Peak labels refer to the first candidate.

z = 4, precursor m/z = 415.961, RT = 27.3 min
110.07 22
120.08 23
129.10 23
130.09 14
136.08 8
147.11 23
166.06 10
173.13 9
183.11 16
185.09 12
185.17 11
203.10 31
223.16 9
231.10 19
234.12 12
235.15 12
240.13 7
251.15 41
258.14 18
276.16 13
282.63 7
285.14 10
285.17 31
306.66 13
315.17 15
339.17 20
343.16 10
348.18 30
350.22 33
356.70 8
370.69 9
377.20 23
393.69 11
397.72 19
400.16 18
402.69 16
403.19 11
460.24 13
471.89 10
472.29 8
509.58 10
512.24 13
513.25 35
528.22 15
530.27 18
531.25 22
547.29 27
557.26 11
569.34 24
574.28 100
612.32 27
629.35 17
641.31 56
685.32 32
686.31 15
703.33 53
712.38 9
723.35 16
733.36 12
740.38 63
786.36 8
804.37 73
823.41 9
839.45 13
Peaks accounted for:
m/z 574.28: y5-H2O+
m/z 804.37: y7-H2O+
m/z 740.38: b6+
m/z 703.33: y6-H2O+
m/z 251.15: int LH
m/z 513.25: int LHFD
m/z 350.22: b3+
m/z 203.10: int TT
m/z 612.32: b5+
m/z 377.20: y3+
m/z 120.08: immonium F
m/z 129.10: y1-H2O+
m/z 147.11: y1+
m/z 110.07: immonium H
m/z 231.10: int TE
m/z 258.14: y2-H2O+
m/z 400.16: int HFD
m/z 723.35: b6-NH3+
m/z 402.69: y7-H2O++
m/z 528.22: int HFDQ
m/z 130.09: y1-NH3+
m/z 306.66: b5++
m/z 460.24: y4-H2O+
m/z 276.16: y2+
m/z 185.09: int TT-H2O
m/z 403.19: y7-NH3++
m/z 185.17: a2+
m/z 285.14: int HF
m/z 343.16: int DQV
m/z 370.69: b6++
m/z 712.38: a6+
m/z 223.16: int LH-CO
Likeliest peptide: VLHFDQVTENTTEK
Confidence in the match: firm
Alternative assignments: n/a
Explained intensity: 61%
Source protein: Serpin B4 (SERPINB4, P48594)
Protein's organism: Homo sapiens
Precursor neutral mass: 1659.815 Da
Order not shown by the fragments: V1-H3, F4-D5, V7-T11

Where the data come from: The sample originates from Homo sapiens. The proteins underwent trypsin digestion. Fragmentation was carried out by HCD.